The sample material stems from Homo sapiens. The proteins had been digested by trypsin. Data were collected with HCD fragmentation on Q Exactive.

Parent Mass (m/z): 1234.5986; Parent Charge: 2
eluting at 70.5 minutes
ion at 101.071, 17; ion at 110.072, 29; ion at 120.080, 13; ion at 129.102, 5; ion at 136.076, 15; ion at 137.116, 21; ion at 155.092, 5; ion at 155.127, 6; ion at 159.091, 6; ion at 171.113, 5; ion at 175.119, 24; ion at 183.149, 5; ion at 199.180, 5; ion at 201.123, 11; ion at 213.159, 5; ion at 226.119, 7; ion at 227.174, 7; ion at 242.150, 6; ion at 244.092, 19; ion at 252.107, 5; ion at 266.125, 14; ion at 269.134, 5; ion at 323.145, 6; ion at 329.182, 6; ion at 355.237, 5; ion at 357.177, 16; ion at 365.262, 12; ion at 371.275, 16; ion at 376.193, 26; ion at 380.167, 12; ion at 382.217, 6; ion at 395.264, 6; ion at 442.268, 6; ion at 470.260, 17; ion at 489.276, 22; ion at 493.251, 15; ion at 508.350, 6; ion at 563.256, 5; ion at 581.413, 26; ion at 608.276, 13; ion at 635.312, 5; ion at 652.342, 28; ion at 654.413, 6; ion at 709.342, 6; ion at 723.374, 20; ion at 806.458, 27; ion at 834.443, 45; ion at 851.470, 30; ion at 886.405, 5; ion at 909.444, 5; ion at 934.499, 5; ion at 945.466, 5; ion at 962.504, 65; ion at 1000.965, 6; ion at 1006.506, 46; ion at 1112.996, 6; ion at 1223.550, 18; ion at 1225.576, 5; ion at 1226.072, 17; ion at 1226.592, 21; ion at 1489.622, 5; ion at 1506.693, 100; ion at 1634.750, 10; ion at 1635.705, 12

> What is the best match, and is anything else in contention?
LLQDLGGHQPWGC(+57.02)PWAYLSNR
Confidence: very high

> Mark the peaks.
101.071 = Q immonium; 110.072 = H immonium; 136.076 = Y immonium; 159.091 = W immonium; 171.113 = LG internal; 175.119 = y1; 199.180 = a2; 201.123 = LS internal; 226.119 = QP internal; 227.174 = b2; 242.150 = LQ internal; 244.092 = QD internal; 252.107 = GGH internal; 266.125 = HQ internal; 323.145 = GHQ internal; 355.237 = b3; 357.177 = LQD internal; 376.193 = y3; 380.167 = GGHQ internal; 442.268 = a4; 470.260 = b4; 489.276 = y4; 635.312 = y5-NH3; 652.342 = y5; 723.374 = y6; 834.443 = b8; 886.405 = y14 2+; 909.444 = y7; 945.466 = b9-NH3; 962.504 = b9; 1006.506 = y8; 1112.996 = y19-NH3 2+; 1223.550 = y10; 1225.576 = precursor-H2O 2+; 1226.072 = precursor-NH3 2+; 1506.693 = y12; 1634.750 = y13

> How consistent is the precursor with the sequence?
From the calculated m/z, 1234.6000, an error of -1.2 ppm follows.

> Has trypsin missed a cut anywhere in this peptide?
None were missed.

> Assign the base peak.
The signal at m/z 1506.693 corresponds to y12, namely the last 12 residues (PWGCPWAYLSNR), charge 1+.